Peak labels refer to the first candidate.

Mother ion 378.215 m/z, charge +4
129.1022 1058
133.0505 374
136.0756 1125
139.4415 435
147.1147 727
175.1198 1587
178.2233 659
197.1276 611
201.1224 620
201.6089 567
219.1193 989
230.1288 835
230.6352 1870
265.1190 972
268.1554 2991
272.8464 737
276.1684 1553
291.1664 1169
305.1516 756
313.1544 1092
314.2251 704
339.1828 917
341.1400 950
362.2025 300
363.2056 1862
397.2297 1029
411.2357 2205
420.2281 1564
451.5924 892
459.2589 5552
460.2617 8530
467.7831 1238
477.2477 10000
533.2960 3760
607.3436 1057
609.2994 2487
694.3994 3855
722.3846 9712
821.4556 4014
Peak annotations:
  175.1198 y1+ +R
  276.1684 y2+ +T
  363.2056 y3+ +S
  420.2281 y4+ +G
  477.2477 y5+ +G
  609.2994 b5+
  305.1516 b5++
  722.3846 b6+ +I
  821.4556 b7+ +V
  411.2357 b7++
  467.7831 b8++ +L
  201.6089 y4-H2O++
  459.2589 b8-NH3++
Likeliest peptide: KDVHEIVLVGGSTR
Certainty: 99%
Mods: none
Molecular formula: C65H112N20O21
Calculated mass: 1508.8311 Da
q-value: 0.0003
Residues the ladder does not order: K1-E5

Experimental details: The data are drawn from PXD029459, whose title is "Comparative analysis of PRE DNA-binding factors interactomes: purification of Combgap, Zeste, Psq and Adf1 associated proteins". Taxon: Drosophila melanogaster. For digestion, trypsin was used. Acquisition instrument: Orbitrap Fusion Lumos.